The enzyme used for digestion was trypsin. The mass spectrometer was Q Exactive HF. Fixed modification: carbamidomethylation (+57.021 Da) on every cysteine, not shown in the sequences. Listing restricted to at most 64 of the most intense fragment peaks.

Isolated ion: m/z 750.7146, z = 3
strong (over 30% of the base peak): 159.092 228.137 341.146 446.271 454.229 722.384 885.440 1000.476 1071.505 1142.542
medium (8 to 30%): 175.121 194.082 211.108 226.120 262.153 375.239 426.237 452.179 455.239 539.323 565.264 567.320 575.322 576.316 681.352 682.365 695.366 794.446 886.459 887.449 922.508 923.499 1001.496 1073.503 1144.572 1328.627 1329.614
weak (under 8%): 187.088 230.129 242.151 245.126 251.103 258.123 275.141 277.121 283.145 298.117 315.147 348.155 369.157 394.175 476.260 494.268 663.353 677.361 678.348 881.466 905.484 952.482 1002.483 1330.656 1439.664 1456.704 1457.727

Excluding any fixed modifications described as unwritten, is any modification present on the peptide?
Nope.

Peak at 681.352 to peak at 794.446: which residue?
The gap equals 113.094 and corresponds to leucine or isoleucine (L/I), which has a residue mass of 113.084.

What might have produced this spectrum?
VQPQDLIQWAADYFEALSR
Confidence: high

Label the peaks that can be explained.
| m/z | ion |
|---|---|
| 159.092 | immonium W |
| 175.121 | y1 |
| 211.108 | b2-NH3 |
| 226.120 | internal-QP |
| 228.137 | b2 |
| 230.129 | internal-WA-CO |
| 242.151 | internal-IQ |
| 245.126 | y2-NH3 |
| 258.123 | internal-WA |
| 262.153 | y2 |
| 277.121 | internal-FE |
| 315.147 | internal-QW |
| 341.146 | internal-PQD |
| 348.155 | internal-FEA |
| 375.239 | y3 |
| 446.271 | y4 |
| 454.229 | internal-PQDL |
| 567.320 | internal-PQDLI |
| 575.322 | y5 |
| 663.353 | b6-H2O |
| 681.352 | b6 |
| 722.384 | y6 |
| 794.446 | b7 |
| 885.440 | y7 |
| 905.484 | b8-NH3 |
| 922.508 | b8 |
| 1000.476 | y8 |
| 1071.505 | y9 |
| 1142.542 | y10 |
| 1328.627 | y11 |
| 1439.664 | y12-NH3 |
| 1456.704 | y12 |

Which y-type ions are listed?
y1, y2, y3, y4, y5, y6, y7, y8, y9, y10, y11 and y12.